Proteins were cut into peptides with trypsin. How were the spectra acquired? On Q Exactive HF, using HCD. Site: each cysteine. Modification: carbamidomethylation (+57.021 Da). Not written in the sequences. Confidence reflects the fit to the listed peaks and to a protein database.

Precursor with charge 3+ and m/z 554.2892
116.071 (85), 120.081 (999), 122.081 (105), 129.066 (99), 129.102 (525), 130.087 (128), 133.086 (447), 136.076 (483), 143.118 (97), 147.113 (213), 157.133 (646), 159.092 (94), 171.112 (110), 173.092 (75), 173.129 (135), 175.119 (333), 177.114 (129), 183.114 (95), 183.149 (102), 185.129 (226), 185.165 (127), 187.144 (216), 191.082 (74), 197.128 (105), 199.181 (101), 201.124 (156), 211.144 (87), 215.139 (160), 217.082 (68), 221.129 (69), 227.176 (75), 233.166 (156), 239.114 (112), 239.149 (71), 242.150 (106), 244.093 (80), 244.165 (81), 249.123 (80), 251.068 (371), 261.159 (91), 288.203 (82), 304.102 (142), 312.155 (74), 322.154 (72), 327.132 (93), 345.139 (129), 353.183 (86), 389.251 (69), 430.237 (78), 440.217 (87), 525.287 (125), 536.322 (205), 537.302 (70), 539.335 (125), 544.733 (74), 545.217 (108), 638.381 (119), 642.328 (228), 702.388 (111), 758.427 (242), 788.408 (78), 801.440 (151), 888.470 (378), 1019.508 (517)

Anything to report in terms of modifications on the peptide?
None.

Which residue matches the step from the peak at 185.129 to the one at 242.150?
Observed 57.021, residue mass 57.021, matched to glycine (G).

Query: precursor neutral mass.
Mass (neutral) 1659.846 Da, computed as (m/z − 1.00728) × 3.

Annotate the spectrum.
y1 +R 175.12
y4 +NHV 525.29
y5 +L 638.38
y6 +Y 801.44
y7 +S 888.47
y8 +M 1019.51
b2 +AL 185.13
b3 +G 242.15
a2 157.13
int GAD 244.09
int GADT 345.14
imm. Y 136.08

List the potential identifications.
ALGADTIMSYLNHVR - firm